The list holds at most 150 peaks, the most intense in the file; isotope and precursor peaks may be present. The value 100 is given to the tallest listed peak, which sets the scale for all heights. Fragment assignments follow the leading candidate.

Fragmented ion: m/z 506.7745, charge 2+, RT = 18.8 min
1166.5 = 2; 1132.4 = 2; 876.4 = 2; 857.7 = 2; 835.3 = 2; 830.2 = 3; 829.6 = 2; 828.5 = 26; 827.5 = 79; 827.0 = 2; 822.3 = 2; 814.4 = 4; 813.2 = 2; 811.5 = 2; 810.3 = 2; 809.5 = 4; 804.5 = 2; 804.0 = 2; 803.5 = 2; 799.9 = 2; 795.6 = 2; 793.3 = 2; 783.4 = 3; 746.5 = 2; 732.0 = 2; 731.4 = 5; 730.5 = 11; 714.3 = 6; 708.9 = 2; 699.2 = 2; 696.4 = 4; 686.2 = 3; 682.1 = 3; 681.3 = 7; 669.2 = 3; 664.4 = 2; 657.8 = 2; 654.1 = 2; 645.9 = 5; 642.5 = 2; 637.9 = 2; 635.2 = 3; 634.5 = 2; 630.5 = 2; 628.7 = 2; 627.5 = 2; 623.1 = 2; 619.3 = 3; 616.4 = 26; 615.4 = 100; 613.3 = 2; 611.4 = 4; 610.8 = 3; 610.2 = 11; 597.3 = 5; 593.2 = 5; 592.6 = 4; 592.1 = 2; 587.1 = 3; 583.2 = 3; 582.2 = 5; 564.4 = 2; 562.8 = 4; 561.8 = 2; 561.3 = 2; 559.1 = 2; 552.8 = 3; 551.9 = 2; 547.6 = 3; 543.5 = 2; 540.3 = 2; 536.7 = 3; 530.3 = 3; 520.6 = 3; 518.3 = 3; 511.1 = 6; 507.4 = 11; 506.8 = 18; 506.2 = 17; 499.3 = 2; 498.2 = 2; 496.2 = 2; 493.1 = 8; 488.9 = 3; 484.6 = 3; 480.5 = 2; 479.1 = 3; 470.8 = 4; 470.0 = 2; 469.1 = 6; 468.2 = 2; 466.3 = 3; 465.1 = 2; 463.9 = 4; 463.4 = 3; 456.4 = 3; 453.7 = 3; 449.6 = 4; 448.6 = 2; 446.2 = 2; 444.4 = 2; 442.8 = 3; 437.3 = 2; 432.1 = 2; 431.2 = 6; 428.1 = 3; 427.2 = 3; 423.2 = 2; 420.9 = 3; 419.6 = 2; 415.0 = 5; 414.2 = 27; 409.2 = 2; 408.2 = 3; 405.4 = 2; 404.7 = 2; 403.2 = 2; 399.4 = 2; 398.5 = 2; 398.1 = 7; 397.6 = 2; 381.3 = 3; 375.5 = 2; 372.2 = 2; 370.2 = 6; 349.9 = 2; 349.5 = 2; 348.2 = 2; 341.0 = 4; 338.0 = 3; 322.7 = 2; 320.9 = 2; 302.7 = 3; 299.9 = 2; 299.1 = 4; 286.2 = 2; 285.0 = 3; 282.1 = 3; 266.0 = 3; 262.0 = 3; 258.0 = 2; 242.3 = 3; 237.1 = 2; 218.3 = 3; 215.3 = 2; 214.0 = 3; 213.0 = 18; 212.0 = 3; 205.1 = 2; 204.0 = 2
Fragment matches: 615.4: y6, 827.5: y8, 414.2: y4-NH3 or y8 2+, 616.4: y6 iso1, 828.5: y8 iso1, 730.5: y7, 398.1: b4, 370.2: a4, 431.2: y4, 731.4: y7 iso1, 582.2: b6, 696.4: b7, 518.3: y5, 432.1: y4 iso1
Interpretation: GKPDPSNVAK
Certainty: 0.99
Modified residues: none | Molecular formula: C43H73N13O15 | Mass error: -0.5 ppm | Explained intensity: 42% | Measured neutral mass: 1011.534 Da | Termini: one end was not made by the enzyme | Order not shown by the fragments: G1-K2, V8-K10

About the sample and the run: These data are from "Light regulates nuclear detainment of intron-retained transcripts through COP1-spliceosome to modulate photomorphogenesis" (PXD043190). Biological source: Arabidopsis thaliana. Experimental condition: genotype: DCS6 overexpression (YFP tag); treatment: immunoprecipitation bait DCS6 (YFP tag). Enzyme used for proteolysis: trypsin. Spectra from Orbitrap Fusion, fragmentation method HCD. Fragment masses are of low resolution, good to about 0.5 m/z.